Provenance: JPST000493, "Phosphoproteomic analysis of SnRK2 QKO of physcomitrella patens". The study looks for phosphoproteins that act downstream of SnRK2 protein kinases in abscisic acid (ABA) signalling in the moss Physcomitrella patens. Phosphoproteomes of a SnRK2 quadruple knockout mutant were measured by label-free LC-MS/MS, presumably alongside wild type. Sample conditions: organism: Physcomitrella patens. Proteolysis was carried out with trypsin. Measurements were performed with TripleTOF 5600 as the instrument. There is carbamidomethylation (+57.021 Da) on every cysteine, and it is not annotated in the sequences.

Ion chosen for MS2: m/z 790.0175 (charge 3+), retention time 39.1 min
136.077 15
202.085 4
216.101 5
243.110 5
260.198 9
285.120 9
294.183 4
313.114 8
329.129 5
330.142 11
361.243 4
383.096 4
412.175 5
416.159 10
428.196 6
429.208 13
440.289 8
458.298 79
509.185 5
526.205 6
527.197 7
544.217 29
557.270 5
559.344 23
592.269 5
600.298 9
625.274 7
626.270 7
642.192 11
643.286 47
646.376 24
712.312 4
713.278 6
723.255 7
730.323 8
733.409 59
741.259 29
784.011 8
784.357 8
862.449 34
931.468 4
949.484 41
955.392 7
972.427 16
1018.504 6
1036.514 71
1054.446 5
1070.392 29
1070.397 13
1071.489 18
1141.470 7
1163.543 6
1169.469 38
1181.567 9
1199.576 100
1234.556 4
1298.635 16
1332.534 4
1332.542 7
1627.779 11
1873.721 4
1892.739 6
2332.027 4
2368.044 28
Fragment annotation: 136.077 = Y immonium, 216.101 = b2+, 243.110 = int NQ, 260.198 = y2+, 285.120 = b3-H3PO4+, 330.142 = int SNQ, 361.243 = y3+, 383.096 = b3+, 416.159 = b4-H3PO4+, 429.208 = int VSNQ, 440.289 = y4-H2O+, 458.298 = y4+, 544.217 = b6-H3PO4+, 559.344 = y5+, 600.298 = y11++, 642.192 = b6+, 643.286 = b7-H3PO4+, 646.376 = y6+, 723.255 = b7-H2O+, 730.323 = b8-H3PO4+, 733.409 = y7+, 741.259 = b7+, 784.011 = p-H2O+++, 862.449 = y8+, 931.468 = y9-H2O+, 949.484 = y9+, 972.427 = b10-H3PO4+, 1018.504 = y10-H2O+, 1036.514 = y10+, 1070.397 = b10+, 1071.489 = b11-H3PO4+, 1141.470 = a11+, 1169.469 = b11+, 1181.567 = y11-H2O+, 1199.576 = y11+, 1234.556 = b12-H3PO4+, 1298.635 = y12+, 1332.534 = b12+, 1627.779 = y15+, 1892.739 = b18-H2O+, 2368.044 = p+
Assignment: SQS[Phospho]MGAVSNQVYSSESSTPTLK
P(correct): 65%
Other contenders: S[Phospho]QSMGAVSNQVYSSESSTPTLK (prob. 35%)
The fragments leave the site open.
Observed mass: 2367.031 Da